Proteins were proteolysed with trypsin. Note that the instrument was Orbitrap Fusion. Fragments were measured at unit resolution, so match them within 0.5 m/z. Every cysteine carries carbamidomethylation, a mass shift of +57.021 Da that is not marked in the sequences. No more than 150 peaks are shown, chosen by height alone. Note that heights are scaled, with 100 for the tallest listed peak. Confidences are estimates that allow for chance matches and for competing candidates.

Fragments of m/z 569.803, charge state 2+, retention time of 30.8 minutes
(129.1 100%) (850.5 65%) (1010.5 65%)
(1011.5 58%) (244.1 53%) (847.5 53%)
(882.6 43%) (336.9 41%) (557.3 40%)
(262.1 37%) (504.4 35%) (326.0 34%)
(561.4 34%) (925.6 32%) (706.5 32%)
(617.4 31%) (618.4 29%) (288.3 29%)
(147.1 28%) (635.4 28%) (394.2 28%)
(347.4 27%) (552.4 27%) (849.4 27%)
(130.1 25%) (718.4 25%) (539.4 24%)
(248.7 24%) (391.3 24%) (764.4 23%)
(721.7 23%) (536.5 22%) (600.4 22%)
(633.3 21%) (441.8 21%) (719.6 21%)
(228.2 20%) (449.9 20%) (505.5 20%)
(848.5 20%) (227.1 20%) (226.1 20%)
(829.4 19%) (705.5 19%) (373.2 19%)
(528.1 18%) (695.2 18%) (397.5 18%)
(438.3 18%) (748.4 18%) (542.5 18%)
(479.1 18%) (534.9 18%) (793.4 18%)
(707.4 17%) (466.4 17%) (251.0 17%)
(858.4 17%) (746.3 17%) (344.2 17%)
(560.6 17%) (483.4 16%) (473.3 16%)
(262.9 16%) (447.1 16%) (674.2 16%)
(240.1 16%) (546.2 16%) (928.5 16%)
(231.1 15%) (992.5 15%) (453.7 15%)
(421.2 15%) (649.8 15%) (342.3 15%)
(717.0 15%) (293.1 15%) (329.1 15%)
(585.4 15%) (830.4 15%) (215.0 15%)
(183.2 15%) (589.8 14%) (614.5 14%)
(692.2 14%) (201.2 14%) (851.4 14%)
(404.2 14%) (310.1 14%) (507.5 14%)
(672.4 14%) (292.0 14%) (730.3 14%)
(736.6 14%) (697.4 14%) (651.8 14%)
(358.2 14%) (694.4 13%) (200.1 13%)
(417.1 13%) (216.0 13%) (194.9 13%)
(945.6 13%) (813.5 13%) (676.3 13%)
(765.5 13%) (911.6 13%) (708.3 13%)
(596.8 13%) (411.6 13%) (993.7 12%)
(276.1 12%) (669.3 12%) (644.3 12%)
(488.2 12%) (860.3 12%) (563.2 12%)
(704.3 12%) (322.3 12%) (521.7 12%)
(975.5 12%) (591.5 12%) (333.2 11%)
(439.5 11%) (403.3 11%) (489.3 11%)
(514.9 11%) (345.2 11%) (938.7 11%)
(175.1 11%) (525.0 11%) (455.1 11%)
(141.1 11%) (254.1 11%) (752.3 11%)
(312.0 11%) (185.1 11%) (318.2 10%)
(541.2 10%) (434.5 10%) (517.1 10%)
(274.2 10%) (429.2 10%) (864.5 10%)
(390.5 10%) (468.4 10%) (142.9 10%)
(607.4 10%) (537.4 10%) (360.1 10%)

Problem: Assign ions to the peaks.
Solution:
- y1, 147.1
- y2, 262.1
- y3, 391.3
- y4, 504.4
- y5, 617.4
- y6, 718.4
- y7, 847.5
- y8, 1010.5
- b3, 421.2
- b5, 635.4
- b8, 992.5
- y1-H2O, 129.1
- b2-H2O, 274.2
- b3-H2O, 403.3
- b3-NH3, 404.2
- b8-NH3, 975.5
- y7 isotope, 848.5
- b8 isotope, 993.7

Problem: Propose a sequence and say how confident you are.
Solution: KYETLIEDK - 99%

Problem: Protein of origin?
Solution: RNA-binding (RRM/RBD/RNP motifs) family protein (RBD1, Q84JK1), residues 133 to 141 (other genes whose proteins hold it: 5).

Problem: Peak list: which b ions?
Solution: b3, b5 and b8.

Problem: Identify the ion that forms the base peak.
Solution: The ion y1-H2O gives the peak at m/z 129.1; it corresponds to the last residue (K), charge 1+ after loss of water.